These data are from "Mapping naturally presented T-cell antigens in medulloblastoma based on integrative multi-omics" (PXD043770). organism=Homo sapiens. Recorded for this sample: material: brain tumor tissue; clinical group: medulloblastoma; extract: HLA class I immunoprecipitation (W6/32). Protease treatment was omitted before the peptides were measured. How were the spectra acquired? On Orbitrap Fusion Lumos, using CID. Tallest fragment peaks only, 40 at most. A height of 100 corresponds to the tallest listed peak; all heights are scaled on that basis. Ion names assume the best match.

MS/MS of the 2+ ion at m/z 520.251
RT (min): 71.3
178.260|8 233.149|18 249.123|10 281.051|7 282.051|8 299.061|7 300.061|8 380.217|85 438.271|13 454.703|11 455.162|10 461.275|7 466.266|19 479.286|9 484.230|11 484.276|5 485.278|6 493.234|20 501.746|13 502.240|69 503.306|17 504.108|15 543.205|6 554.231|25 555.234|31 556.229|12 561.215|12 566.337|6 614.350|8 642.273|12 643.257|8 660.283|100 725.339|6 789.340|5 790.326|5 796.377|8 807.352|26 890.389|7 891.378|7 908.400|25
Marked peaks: 233.15 (y2 +TL), 380.22 (y3 +F), 479.29 (y4 +V), 561.22 (b5), 660.28 (b6 +V), 807.35 (b7 +F), 908.40 (b8 +T), 461.28 (y4-H2O), 543.21 (b5-H2O), 642.27 (b6-H2O), 643.26 (b6-NH3), 789.34 (b7-H2O), 790.33 (b7-NH3), 890.39 (b8-H2O), 891.38 (b8-NH3), 249.12 (int(FT))
Leading candidate: ETTDNVFTL
ID confidence: 99%
Runners-up: none close
Calculated mass: 1038.4870 Da
Intensity explained: 50%
Cleavages seen: 4 of 8
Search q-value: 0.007
From protein: Ribonucleoside-diphosphate reductase subunit M2 B (RRM2B, Q7LG56)
Residues: 339-347
Measured neutral mass: 1038.487 Da
Residues whose order the peaks leave open: E1-N5